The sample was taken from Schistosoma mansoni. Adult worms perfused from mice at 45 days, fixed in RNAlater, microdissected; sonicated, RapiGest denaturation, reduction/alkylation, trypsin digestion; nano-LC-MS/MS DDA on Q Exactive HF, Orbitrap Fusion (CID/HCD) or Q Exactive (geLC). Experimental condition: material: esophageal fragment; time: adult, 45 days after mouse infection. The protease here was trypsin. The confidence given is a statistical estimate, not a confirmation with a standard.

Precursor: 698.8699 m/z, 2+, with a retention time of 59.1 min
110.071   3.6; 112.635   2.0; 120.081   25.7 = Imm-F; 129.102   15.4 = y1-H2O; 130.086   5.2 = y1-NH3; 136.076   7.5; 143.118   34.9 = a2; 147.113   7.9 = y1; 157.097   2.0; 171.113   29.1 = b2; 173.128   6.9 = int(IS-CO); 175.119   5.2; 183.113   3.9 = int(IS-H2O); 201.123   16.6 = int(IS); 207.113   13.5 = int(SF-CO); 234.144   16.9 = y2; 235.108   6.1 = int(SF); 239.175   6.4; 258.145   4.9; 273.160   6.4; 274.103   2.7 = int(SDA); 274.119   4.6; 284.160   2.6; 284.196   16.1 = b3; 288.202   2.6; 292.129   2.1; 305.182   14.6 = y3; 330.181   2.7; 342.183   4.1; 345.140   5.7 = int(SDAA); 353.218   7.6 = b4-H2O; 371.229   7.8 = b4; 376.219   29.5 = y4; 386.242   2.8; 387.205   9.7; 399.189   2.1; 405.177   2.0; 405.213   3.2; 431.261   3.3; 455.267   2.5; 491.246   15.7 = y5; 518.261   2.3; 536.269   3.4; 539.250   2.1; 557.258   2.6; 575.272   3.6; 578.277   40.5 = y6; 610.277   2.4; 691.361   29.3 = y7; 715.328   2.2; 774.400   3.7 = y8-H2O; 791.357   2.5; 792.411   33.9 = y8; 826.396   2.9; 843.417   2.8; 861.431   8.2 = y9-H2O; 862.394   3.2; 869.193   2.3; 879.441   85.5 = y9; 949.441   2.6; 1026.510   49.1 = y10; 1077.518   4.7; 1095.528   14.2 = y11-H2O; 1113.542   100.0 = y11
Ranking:
  GLISFSTLSDAASK - 0.99
Modified residues: none; Mass error: +0.5 ppm; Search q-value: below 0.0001; Observed mass: 1395.725 Da; Residues whose order the peaks leave open: G1-L2